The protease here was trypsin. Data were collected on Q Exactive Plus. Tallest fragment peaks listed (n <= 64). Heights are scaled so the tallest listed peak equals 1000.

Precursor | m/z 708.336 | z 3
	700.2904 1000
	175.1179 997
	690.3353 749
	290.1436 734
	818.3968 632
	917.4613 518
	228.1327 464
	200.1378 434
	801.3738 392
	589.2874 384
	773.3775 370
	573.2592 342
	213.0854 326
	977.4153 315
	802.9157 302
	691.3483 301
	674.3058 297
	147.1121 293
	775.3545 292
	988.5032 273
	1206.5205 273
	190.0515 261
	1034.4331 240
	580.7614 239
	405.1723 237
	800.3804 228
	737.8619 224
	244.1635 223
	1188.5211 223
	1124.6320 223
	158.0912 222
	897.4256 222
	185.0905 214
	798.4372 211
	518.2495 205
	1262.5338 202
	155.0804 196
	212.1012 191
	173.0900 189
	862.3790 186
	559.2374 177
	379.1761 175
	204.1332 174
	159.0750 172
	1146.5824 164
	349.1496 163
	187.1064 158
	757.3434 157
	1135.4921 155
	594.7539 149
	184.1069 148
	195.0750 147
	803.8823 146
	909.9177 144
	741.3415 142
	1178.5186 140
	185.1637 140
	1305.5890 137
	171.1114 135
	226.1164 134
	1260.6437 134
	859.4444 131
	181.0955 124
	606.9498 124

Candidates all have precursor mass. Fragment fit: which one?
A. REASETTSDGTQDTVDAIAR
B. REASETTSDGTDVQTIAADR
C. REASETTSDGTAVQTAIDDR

C, sequence REASETTSDGTAVQTAIDDR. How many b and y ions match? 10 for A, 12 for B and 19 for C.

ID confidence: 0.99
Ions assigned: 175.12 (y1) | 290.14 (y2) | 405.17 (y3) | 518.25 (y4) | 589.29 (y5) | 690.34 (y6) | 818.40 (y7) | 917.46 (y8) | 988.50 (y9) | 1146.58 (y11) | 573.26 (b5) | 674.31 (b6) | 775.35 (b7) | 862.38 (b8) | 977.42 (b9) | 1034.43 (b10) | 1135.49 (b11) | 1206.52 (b12) | 1305.59 (b13) | 158.09 (y1-NH3) | 800.38 (y7-H2O) | 801.37 (y7-NH3) | 757.34 (b7-H2O) | 379.18 (b7-H2O++) | 559.24 (b11-H2O++) | 1188.52 (b12-H2O) | 594.75 (b12-H2O++) | 1178.52 (a12) | 155.08 (int TA-H2O) | 159.08 (int AS) | 171.11 (int AV) | 173.09 (int TA) | 200.14 (int VQ-CO) | 228.13 (int VQ)